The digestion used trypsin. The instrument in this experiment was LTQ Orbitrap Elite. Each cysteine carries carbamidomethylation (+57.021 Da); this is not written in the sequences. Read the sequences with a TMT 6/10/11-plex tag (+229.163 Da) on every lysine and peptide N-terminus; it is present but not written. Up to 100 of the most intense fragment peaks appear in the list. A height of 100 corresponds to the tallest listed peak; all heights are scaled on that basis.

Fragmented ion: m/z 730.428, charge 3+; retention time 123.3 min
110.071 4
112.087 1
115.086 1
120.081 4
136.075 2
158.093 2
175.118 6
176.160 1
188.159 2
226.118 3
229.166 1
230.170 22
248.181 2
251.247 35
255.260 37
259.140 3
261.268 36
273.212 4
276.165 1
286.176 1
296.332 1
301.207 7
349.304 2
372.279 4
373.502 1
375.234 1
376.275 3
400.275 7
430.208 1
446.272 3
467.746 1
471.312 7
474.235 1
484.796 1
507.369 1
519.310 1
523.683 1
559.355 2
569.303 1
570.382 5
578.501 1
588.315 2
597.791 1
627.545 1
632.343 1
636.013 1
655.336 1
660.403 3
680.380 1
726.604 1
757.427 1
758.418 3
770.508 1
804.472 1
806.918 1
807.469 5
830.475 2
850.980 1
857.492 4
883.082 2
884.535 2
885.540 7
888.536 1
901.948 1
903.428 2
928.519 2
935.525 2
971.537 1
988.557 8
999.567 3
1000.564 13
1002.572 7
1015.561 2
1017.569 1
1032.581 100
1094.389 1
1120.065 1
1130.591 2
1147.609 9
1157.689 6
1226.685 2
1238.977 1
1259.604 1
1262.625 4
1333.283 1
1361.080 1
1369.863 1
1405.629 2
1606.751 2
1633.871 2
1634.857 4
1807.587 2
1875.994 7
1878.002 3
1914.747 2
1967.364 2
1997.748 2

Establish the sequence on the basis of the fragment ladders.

The neutral mass of the precursor (m/z 730.428, 3+) is 2188.262 Da.

y series (read from the C-terminus; start 19.018, water plus a proton):
y1 175.118: +156.100 = R
y2 276.165: +101.047 = T
y3 375.234: +99.069 = V
y4 446.272: +71.038 = A
y5 559.355: +113.083 = L/I
y6 660.403: +101.048 = T
y7 807.469: +147.066 = F
y8 935.525: +128.056 = Q
y9 1032.581: +97.056 = P
y10 1147.609: +115.028 = D
y11 1262.625: +115.016 = D
From the end of the y ladder to the whole peptide (MH+): 926.64 = an unassigned stretch

Start at 1.007 (a proton) and follow the b series from the N-terminus:
b1 301.207: +300.200 = A with the terminal +229.16
b2 400.275: +99.068 = V
b3 471.312: +71.037 = A
b4 570.382: +99.070 = V
b 1157.689: +587.307 = an unassigned stretch

b 570.382 plus y 1262.625 differs from the neutral mass plus two protons by 357.27 = K(+229.16)

The peptide matched here is AVAVKDDPQFTIAVTR; its mass is calculated as 2188.262 Da. These steps cannot tell L from I.

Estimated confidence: 0.99
Annotated peaks: {"y1+ +R": 175.118, "y2+ +T": 276.165, "y3+ +V": 375.234, "y4+ +A": 446.272, "y5+ +I": 559.355, "y6+ +T": 660.403, "y7+ +F": 807.469, "y8+ +Q": 935.525, "y9+ +P": 1032.581, "y10+ +D": 1147.609, "y11+ +D": 1262.625, "b1+ +A": 301.207, "b2+ +V": 400.275, "b3+ +A": 471.312, "b4+ +V": 570.382, "b7+ +KDD": 1157.689, "y1-NH3+": 158.093, "y2-NH3+": 259.140, "y9-NH3+": 1015.561, "y10-NH3+": 1130.591, "y13-H2O++": 850.980, "b15-NH3++": 999.567, "a1+": 273.212, "a2+": 372.279, "int. PQ": 226.118, "int. TIA": 286.176, "int. PQFT": 474.235, "int. KDD": 588.315, "Imm-R-NH3": 112.087, "Imm-F": 120.081, "whole tag": 230.170}